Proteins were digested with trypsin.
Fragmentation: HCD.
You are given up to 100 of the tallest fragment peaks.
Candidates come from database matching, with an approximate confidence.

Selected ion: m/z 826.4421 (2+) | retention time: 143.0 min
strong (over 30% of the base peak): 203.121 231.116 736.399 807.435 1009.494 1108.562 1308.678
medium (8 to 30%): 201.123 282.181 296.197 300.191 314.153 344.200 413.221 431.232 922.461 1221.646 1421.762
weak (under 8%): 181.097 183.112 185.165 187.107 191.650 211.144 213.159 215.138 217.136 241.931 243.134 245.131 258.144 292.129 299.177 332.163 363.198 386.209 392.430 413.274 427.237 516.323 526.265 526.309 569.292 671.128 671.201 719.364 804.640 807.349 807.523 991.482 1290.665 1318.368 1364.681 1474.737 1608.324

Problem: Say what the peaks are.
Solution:
| m/z | ion |
|---|---|
| 1108.562 | y10 |
| 807.435 | y7 |
| 1009.494 | y9 |
| 231.116 | b2 |
| 203.121 | a2 |
| 1308.678 | y12 |
| 736.399 | y6 |
| 413.221 | b4-H2O |
| 201.123 | internal LS |
| 922.461 | y8 |
| 1221.646 | y11 |
| 1421.762 | y13 |
| 282.181 | internal APL |
| 314.153 | internal MLS-H2O |
| 431.232 | b4 |
| 344.200 | b3 |
| 300.191 | internal SIV |
| 991.482 | y9-H2O |
| 332.163 | internal MLS |
| 245.131 | internal ML |
| 217.136 | internal ML-CO |
| 1290.665 | y12-H2O |
| 211.144 | internal PL |
| 413.274 | internal LSIV |
| 363.198 | y3 |
| 526.309 | b5-H2O |
| 213.159 | internal IV |
| 526.265 | y4 |
| 183.112 | internal LS-H2O |
| 187.107 | internal VS |
| 185.165 | internal IV-CO |

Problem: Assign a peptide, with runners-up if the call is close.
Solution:
1) VMLSIVSDAPLYSTR | confident, 99%

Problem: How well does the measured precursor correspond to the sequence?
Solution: The calculated m/z comes out at 826.4398, for an error of +2.8 ppm.

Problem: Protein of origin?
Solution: 4-hydroxy-3-methylbut-2-en-1-yl diphosphate synthase (flavodoxin) (ispG, Q8KG23), residues 556 to 570.